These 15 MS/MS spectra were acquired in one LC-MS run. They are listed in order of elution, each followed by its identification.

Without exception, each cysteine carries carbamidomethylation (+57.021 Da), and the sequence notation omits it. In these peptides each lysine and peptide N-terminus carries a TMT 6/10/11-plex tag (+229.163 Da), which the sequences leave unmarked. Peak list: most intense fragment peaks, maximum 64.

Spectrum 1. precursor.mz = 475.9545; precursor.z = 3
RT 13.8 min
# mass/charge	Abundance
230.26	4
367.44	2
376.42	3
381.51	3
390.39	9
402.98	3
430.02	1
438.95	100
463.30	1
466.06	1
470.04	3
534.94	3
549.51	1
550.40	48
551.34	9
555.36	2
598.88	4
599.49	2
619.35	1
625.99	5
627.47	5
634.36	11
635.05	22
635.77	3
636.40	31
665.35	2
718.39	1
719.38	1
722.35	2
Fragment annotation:
- b4++, 438.95
- y3, 550.40
- y3 isotope, 551.34
- b3++, 381.51
- precursor-H2O+++, 470.04
Likeliest peptide: SSKDSSK, probability 0.99
Modifications: only the fixed ones | Formula: C52[13C]12H111N12[15N]3O20 | Bonds covered: 2 of 6 | Precursor neutral mass: 1424.842 Da

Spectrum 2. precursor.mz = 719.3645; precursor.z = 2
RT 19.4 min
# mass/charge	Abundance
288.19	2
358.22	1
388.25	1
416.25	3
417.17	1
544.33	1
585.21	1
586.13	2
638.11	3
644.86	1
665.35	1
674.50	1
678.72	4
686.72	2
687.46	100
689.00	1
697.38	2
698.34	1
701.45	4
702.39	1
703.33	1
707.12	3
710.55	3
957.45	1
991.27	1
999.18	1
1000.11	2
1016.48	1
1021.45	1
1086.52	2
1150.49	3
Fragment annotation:
- precursor-H2O++, 710.55
- b8, 1150.49
- y2, 288.19
- b7, 1021.45
Likeliest peptide: QM[Oxidation]TTQGEELR, probability 0.90
Modifications: oxidation on M2 | Formula: C55[13C]4H101N16[15N]O22S | Bonds covered: 2 of 9 | Precursor neutral mass: 1436.714 Da

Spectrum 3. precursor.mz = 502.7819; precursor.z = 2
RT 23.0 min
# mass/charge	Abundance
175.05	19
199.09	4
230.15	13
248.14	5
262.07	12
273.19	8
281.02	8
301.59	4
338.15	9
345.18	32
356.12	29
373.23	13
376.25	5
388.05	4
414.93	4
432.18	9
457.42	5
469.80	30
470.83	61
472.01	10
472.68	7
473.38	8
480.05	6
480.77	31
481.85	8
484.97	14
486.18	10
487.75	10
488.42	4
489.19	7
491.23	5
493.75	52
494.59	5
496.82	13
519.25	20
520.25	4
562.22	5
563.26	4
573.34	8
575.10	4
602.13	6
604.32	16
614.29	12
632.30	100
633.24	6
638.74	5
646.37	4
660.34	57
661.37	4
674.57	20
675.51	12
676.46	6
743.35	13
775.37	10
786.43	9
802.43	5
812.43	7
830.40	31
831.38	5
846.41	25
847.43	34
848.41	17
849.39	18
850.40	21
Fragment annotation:
- b4, 632.30
- y6, 660.34
- precursor-H2O++, 493.75
- b1, 345.18
- b6, 830.40
- y3-NH3, 356.12
- b3, 519.25
- y1, 175.05
- a4, 604.32
- y3, 373.23
- b4-H2O, 614.29
- b2, 432.18
- y5, 573.34
- b6-H2O, 812.43
- b4 isotope, 633.24
- a3, 491.23
- a6, 802.43
- b6 isotope, 831.38
- y6 isotope, 661.37
- b3 isotope, 520.25
Likeliest peptide: DSSLPTR, probability 0.95
Modifications: only the fixed ones | Formula: C39[13C]4H74N11[15N]O15 | Bonds covered: 5 of 6 | Precursor neutral mass: 1003.549 Da

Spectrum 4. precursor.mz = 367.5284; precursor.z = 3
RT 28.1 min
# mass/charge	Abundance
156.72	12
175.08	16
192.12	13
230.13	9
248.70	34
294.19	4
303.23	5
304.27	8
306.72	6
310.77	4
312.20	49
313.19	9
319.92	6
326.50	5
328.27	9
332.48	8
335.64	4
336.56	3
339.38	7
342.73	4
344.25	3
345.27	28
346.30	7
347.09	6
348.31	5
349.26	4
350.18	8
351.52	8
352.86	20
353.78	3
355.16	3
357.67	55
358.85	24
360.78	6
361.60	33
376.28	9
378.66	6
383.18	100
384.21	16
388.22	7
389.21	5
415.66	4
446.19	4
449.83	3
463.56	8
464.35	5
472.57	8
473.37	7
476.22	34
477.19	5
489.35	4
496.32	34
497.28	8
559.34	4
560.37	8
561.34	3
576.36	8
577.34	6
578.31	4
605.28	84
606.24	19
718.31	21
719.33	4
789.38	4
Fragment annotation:
- y3, 383.18
- b3, 605.28
- y2, 312.20
- y4, 496.32
- y4++, 248.70
- b2, 476.22
- precursor-H2O+++, 361.60
- b1, 345.27
- b4, 718.31
- b3 isotope, 606.24
- y1, 175.08
- y3 isotope, 384.21
- y3++, 192.12
- y2++, 156.72
- y4 isotope, 497.28
- y6++, 378.66
- b2 isotope, 477.19
- b4 isotope, 719.33
- b5, 789.38
- y2-H2O, 294.19
Likeliest peptide: DMELAHR, probability 0.99
Modifications: only the fixed ones | Formula: C43[13C]4H78N13[15N]O14S | Bonds covered: 6 of 6 | Precursor neutral mass: 1099.563 Da

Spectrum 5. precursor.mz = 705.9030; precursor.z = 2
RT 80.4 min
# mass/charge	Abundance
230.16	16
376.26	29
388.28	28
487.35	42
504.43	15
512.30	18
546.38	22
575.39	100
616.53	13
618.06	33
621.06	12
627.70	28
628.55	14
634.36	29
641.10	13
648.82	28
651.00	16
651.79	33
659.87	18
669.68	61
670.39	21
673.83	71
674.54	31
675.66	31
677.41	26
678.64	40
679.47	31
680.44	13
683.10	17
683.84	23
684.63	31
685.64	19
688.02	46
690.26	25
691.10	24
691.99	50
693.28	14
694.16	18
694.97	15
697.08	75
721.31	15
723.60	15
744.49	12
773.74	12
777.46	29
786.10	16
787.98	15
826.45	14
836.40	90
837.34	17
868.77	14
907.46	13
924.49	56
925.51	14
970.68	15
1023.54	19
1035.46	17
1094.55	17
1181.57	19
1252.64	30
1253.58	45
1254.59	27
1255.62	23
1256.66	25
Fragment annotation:
- y3, 575.39
- b6, 836.40
- precursor-H2O++, 697.08
- y6, 924.49
- b3, 487.35
- y1, 376.26
- y5, 777.46
- b4, 634.36
- b2, 388.28
- y4, 690.26
- y7, 1023.54
- y7++, 512.30
- b8, 1035.46
- b6 isotope, 837.34
- y8, 1094.55
- b5, 721.31
- y2, 504.43
- y6 isotope, 925.51
- b7, 907.46
Likeliest peptide: SAVFSDAQK, probability 0.99
Modifications: only the fixed ones | Formula: C57[13C]8H105N13[15N]2O19 | Bonds covered: 8 of 8 | Precursor neutral mass: 1409.791 Da

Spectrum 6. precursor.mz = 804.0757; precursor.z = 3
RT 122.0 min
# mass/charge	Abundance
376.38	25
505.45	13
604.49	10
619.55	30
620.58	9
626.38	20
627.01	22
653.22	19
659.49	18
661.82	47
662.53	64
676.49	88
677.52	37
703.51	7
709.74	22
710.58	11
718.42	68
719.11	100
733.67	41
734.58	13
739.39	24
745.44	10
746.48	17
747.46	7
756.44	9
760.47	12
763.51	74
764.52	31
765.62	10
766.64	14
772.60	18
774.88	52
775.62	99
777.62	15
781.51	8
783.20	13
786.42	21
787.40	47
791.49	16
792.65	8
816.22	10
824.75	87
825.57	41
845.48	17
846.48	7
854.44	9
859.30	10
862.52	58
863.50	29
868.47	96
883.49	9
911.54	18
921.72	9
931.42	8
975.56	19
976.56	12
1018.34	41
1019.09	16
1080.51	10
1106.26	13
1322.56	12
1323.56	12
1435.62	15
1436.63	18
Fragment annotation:
- y4, 676.49
- b14++, 824.75
- y5, 763.51
- b12++, 718.42
- y6, 862.52
- b13++, 774.88
- b11++, 661.82
- b18++, 1018.34
- y4 isotope, 677.52
- y5 isotope, 764.52
- y3, 619.55
- y6 isotope, 863.50
- y1, 376.38
- b10++, 626.38
- y7, 975.56
- y4-NH3, 659.49
- y5-NH3, 746.48
- b12, 1435.62
- y2, 505.45
- b11, 1322.56
- b11 isotope, 1323.56
- y7 isotope, 976.56
- b8, 1080.51
- y5-H2O, 745.44
- y3 isotope, 620.58
Likeliest peptide: DGTDDPSYNGALIVSGNEK, probability 0.99
Modifications: only the fixed ones | Formula: C97[13C]8H166N24[15N]2O38 | Bonds covered: 10 of 18 | Precursor neutral mass: 2409.205 Da

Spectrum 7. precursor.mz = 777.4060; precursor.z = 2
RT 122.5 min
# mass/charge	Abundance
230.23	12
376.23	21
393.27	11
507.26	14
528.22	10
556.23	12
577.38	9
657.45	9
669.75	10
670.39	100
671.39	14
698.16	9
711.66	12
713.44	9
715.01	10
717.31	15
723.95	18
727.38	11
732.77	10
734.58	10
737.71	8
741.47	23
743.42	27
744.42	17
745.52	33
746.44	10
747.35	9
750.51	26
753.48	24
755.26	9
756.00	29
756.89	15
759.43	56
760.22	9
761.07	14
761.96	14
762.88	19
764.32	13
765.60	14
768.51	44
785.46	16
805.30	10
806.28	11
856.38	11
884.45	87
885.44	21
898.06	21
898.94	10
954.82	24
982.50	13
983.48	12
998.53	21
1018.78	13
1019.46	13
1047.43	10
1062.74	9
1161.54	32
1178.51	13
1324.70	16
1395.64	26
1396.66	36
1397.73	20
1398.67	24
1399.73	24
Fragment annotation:
- y3 or b3, 670.39
- y5, 884.45
- precursor-H2O++, 768.51
- y7, 1161.54
- a4, 741.47
- y1, 376.23
- y5 isotope, 885.44
- y6, 998.53
- y4, 785.46
- y2, 507.26
- b7, 1178.51
- b2, 556.23
- b1, 393.27
- a2, 528.22
- b6, 1047.43
Likeliest peptide: YYNVDYMK, probability 0.99
Modifications: only the fixed ones | Formula: C67[13C]8H110N12[15N]2O19S | Bonds covered: 6 of 7 | Precursor neutral mass: 1552.797 Da

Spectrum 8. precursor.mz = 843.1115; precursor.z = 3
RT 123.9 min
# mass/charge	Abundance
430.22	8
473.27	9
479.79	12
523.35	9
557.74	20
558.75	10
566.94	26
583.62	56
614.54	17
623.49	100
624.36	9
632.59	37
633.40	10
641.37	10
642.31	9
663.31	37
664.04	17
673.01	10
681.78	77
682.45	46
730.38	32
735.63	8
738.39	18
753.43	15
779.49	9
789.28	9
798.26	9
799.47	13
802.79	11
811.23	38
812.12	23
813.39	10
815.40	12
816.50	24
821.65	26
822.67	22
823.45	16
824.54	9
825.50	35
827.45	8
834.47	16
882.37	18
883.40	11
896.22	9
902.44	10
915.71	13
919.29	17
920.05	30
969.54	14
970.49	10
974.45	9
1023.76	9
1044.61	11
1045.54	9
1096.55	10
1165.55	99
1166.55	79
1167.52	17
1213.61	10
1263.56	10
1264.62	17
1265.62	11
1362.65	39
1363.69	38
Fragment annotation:
- y13, 1165.55
- y13 isotope, 1166.55
- b12++, 681.78
- y13++, 583.62
- b12, 1362.65
- b12 isotope, 1363.69
- y7-H2O, 663.31
- y14++ or b11++, 632.59
- y9, 825.50
- b13++, 730.38
- y8, 738.39
- y10, 882.37
- y14, 1264.62
- y11, 969.54
- y10 isotope, 883.40
- y14 isotope, 1265.62
- y11 isotope, 970.49
- b11, 1263.56
- b12-H2O++, 673.01
- y4 or b2, 430.22
Likeliest peptide: SLPTSSSSSSLVPVSGSGPGPSPAR, probability 0.90
Modifications: only the fixed ones | Formula: C104[13C]4H180N29[15N]O39 | Bonds covered: 7 of 24 | Precursor neutral mass: 2526.313 Da

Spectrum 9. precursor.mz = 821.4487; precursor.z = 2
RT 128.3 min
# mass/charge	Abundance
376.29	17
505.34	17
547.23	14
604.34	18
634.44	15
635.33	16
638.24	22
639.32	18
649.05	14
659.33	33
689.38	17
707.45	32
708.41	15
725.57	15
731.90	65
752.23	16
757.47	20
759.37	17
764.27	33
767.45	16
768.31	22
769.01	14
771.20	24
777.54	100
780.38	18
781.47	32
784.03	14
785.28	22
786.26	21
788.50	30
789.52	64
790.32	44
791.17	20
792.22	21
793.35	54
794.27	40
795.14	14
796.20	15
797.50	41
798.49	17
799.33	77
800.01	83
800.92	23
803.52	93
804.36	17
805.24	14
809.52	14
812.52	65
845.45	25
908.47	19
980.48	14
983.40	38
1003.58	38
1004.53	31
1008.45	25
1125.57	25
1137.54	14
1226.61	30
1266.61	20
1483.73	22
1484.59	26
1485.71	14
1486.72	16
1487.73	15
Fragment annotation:
- precursor-H2O++, 812.52
- y4, 797.50
- y8, 1226.61
- y7, 1125.57
- b5, 845.45
- b6, 1008.45
- b8, 1266.61
- y5-NH3, 908.47
- b3, 604.34
- y4-NH3, 780.38
- y2, 505.34
- y4 isotope, 798.49
- y1, 376.29
- a4, 689.38
- y3, 634.44
- b7, 1137.54
- a6, 980.48
Likeliest peptide: WTSLQYEEK, probability 0.90
Modifications: only the fixed ones | Formula: C70[13C]8H118N14[15N]2O22 | Bonds covered: 7 of 8 | Precursor neutral mass: 1640.883 Da

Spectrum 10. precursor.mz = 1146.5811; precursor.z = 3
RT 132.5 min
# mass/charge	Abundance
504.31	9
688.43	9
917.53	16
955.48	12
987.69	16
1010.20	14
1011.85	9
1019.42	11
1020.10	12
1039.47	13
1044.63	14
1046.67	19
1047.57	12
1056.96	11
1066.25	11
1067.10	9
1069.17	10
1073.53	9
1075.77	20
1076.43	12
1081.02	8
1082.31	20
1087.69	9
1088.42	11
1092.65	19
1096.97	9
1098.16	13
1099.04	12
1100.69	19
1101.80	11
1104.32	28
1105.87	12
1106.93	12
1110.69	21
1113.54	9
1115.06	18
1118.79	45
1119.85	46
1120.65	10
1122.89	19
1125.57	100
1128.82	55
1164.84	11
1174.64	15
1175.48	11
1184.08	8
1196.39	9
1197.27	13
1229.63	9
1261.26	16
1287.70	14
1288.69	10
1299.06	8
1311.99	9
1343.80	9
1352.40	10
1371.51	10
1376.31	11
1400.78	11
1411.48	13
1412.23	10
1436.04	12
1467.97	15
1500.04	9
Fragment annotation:
- y7, 1046.67
- y6, 917.53
- b18++, 1261.26
- y8, 1174.64
- b22++, 1467.97
- y9, 1287.70
- b21++, 1411.48
- b13++, 955.48
- y7 isotope, 1047.57
- b14++, 1019.42
- y8 isotope, 1175.48
- y10, 1400.78
- y9 isotope, 1288.69
- y4, 688.43
- y2, 504.31
- b7, 1196.39
Likeliest peptide: RM[Oxidation]EEEEM[Oxidation]QTVQQEQILQETQALQK, probability 0.90
Modifications: oxidation on M2 and oxidation on M7 | Formula: C137[13C]8H243N37[15N]2O52S2 | Bonds covered: 10 of 23 | Precursor neutral mass: 3436.721 Da

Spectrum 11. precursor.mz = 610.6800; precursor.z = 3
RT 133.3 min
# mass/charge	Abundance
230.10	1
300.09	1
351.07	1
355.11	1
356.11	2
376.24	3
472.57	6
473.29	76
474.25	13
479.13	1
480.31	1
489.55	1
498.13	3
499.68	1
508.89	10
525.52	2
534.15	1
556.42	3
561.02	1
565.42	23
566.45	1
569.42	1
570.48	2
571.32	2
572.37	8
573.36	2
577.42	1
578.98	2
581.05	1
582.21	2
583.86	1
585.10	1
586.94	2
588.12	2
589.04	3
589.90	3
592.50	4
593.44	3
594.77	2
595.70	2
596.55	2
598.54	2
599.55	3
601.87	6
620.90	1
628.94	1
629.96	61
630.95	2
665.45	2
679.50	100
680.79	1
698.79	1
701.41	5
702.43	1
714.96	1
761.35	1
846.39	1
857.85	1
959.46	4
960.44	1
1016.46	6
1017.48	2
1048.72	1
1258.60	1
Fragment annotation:
- b10++, 679.50
- y2, 473.29
- b9++, 629.96
- b8++, 565.42
- y2 isotope, 474.25
- b7++, 508.89
- y3, 572.37
- b7, 1016.46
- y4, 701.41
- b6, 959.46
- y1, 376.24
- b8-H2O++, 556.42
- b7 isotope, 1017.48
- y3 isotope, 573.36
- b6 isotope, 960.44
- y4 isotope, 702.43
Likeliest peptide: ETQEELGLEVPK, probability 0.99
Modifications: only the fixed ones | Formula: C75[13C]8H138N16[15N]2O27 | Bonds covered: 6 of 11 | Precursor neutral mass: 1829.018 Da

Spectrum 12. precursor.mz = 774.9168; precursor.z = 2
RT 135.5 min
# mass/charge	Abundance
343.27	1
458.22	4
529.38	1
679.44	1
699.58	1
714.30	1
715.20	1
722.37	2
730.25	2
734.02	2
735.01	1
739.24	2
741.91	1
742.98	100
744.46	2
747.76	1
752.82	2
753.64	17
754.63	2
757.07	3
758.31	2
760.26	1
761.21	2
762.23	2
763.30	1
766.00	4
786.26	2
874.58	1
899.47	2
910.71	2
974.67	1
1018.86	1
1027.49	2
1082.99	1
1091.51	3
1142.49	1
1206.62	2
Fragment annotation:
- b2, 458.22
- precursor-H2O++, 766.00
- y9, 1091.51
- b6, 899.47
Likeliest peptide: IDAQEIM[Oxidation]QSLR, probability 0.90
Modifications: oxidation on M7 | Formula: C62[13C]4H114N17[15N]O22S | Bonds covered: 2 of 10 | Precursor neutral mass: 1547.819 Da

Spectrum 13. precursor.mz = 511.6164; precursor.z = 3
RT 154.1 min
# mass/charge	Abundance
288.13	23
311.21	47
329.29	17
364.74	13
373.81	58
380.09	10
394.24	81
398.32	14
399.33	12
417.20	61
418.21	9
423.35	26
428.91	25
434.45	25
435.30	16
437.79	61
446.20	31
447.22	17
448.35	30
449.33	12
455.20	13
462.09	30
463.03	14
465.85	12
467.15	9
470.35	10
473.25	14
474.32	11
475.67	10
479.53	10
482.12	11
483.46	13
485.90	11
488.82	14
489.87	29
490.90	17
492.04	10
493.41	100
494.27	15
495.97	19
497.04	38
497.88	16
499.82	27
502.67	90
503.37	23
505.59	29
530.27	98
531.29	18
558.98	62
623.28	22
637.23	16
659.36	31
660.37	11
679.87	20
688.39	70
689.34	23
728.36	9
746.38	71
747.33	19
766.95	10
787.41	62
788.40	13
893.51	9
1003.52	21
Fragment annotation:
- b7-H2O++, 493.41
- y4, 530.27
- b7++, 502.67
- b5++, 394.24
- y6, 746.38
- b4, 688.39
- b8++, 558.98
- b5, 787.41
- y3, 417.20
- b6++, 437.79
- y6++, 373.81
- y5, 659.36
- precursor-H2O+++, 505.59
- y7++, 423.35
- y2, 288.13
- b4 isotope, 689.34
- b9++, 623.28
- b7, 1003.52
- b10++, 679.87
- y6 isotope, 747.33
- b5 isotope, 788.40
- y5 isotope, 660.37
- y3 isotope, 418.21
Likeliest peptide: LSEEVSELELR, probability 0.99
Modifications: only the fixed ones | Formula: C63[13C]4H114N15[15N]O24 | Bonds covered: 7 of 10 | Precursor neutral mass: 1531.827 Da

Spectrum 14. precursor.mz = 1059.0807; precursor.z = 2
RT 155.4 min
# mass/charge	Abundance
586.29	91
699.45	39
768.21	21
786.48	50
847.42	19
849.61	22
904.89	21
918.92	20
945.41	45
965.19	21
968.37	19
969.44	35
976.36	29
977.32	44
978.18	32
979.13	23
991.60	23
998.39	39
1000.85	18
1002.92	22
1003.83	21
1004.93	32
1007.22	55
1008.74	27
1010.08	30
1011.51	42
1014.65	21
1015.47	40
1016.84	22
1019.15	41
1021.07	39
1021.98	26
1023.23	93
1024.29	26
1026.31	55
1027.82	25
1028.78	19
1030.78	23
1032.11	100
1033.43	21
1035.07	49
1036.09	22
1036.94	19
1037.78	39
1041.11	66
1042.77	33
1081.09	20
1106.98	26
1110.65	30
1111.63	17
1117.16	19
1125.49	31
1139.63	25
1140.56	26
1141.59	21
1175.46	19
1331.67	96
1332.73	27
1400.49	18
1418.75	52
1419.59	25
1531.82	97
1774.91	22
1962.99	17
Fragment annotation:
- y15, 1531.82
- y13, 1331.67
- b3, 586.29
- y14, 1418.75
- b5, 786.48
- b7, 1011.51
- b4, 699.45
- b8, 1110.65
- y13 isotope, 1332.73
- a9, 1139.63
- y14 isotope, 1419.59
- y17, 1774.91
- b8 isotope, 1111.63
Likeliest peptide: IQDLSPQVGQAYTGAALR, probability 0.90
Modifications: only the fixed ones | Formula: C90[13C]4H154N25[15N]O29 | Bonds covered: 6 of 17 | Precursor neutral mass: 2116.147 Da

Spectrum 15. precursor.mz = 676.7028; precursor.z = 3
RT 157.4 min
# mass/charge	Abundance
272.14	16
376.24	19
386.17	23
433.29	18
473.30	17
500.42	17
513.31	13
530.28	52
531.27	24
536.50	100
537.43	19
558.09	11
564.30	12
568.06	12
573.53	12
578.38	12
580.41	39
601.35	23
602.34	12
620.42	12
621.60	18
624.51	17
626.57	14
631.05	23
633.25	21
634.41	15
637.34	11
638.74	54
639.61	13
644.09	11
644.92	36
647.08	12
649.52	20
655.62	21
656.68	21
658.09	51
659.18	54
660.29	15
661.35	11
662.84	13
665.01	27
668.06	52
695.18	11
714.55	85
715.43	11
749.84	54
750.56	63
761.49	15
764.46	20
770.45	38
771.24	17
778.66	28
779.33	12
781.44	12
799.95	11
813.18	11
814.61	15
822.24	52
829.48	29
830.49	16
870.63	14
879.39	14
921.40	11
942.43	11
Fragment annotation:
- y7 or b12++, 714.55
- b13++, 749.84
- b15++, 822.24
- y5, 530.28
- b11++, 658.09
- b14++, 778.66
- y5 isotope, 531.27
- y3, 386.17
- y6, 601.35
- y4, 473.30
- y2, 272.14
- b6, 814.61
- b3 or y5-NH3, 513.31
- y6 isotope, 602.34
Likeliest peptide: LVASTLQGADELAGSNPR, probability 0.99
Modifications: only the fixed ones | Formula: C83[13C]4H147N24[15N]O30 | Bonds covered: 7 of 17 | Precursor neutral mass: 2027.087 Da

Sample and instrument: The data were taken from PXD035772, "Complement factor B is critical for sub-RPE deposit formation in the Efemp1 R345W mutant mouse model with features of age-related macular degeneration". Source species: Mus musculus. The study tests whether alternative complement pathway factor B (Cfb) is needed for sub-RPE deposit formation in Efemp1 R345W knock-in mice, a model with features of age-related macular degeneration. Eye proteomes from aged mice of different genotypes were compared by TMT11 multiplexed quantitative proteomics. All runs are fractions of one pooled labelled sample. Proteins were digested with trypsin. Acquired on Orbitrap Fusion Lumos with CID. The fragment scans are low resolution (about ±0.5 m/z).